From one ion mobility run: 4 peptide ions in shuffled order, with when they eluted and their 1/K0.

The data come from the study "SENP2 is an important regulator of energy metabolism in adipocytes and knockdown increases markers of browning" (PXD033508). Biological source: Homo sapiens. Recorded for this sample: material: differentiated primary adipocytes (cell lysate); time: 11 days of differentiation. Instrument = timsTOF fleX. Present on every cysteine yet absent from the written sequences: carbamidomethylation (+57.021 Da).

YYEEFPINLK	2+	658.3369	46.9	0.933
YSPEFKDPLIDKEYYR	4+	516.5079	35.0	0.806
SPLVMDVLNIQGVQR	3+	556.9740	61.9	0.806
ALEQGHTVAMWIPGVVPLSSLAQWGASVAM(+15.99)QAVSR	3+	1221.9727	80.6	1.165